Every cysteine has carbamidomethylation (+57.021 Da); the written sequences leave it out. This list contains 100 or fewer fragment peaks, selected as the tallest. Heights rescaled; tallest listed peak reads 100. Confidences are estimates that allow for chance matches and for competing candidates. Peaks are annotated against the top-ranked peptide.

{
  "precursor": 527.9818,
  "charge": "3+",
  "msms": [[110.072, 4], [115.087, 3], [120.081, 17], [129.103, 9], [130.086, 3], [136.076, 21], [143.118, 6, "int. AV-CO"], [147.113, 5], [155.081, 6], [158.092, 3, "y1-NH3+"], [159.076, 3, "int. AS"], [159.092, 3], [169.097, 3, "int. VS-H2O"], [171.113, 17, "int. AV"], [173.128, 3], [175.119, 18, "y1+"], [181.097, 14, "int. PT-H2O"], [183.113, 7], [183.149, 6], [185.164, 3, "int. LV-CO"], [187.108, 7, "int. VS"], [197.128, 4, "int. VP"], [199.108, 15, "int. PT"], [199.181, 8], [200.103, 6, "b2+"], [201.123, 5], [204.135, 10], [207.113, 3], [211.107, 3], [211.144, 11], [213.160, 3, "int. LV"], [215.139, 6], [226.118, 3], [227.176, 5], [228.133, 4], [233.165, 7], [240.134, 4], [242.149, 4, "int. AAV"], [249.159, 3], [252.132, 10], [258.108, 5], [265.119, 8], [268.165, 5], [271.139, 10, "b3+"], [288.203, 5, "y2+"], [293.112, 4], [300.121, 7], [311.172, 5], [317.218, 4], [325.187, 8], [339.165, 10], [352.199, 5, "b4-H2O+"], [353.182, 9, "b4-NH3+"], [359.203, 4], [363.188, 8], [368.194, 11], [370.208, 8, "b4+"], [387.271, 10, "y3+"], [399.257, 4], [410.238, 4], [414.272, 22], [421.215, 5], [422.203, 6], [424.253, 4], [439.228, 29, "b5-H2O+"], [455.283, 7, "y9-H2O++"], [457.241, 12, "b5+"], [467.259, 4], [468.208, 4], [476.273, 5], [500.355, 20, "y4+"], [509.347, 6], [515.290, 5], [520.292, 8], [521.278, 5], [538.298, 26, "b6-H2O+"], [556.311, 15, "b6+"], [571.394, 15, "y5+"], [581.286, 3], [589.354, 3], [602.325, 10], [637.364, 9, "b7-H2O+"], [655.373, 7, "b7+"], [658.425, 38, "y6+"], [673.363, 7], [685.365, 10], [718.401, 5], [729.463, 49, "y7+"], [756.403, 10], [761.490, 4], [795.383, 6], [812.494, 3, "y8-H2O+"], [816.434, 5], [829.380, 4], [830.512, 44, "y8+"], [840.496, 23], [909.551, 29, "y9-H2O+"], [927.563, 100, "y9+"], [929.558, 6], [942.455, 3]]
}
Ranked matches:
- QAAVSVVPTASALVIR: 99%
Formula: C70H124N20O21
Calculated monoisotopic mass: 1580.9250 Da
Precursor error: -0.9 ppm
Bond coverage: 14 of 15
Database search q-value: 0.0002
Protein's organism: Sordaria macrospora
Neutral mass: 1580.924 Da
Stretches of unproven order: Q1-A2

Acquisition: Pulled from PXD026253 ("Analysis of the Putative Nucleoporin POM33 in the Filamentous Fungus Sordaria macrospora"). Biological source: Sordaria macrospora. For digestion, trypsin was used. Instrument = Q Exactive HF. The software merged each recognised isotope cluster into one peak at charge 1.